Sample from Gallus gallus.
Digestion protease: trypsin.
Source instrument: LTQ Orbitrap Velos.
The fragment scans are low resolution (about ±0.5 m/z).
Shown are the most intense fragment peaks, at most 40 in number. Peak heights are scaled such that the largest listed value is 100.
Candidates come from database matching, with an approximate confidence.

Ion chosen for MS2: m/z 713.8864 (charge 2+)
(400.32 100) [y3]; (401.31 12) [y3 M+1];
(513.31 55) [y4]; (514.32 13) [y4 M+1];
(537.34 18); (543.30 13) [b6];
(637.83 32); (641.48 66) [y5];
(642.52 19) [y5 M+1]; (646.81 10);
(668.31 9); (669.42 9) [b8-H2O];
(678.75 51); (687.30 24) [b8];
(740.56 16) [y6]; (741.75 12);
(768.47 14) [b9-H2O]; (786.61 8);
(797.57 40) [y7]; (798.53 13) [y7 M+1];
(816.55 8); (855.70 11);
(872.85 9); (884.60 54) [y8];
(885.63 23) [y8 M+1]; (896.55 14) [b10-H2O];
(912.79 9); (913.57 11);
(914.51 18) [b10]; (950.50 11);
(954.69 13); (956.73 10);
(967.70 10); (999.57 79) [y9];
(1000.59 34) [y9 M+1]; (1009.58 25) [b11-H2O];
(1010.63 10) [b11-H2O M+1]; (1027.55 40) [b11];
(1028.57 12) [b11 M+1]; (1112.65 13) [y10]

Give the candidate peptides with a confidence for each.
{"LGGSIDSGVQLPQR": 0.99}

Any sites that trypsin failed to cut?
Missed cleavages: none.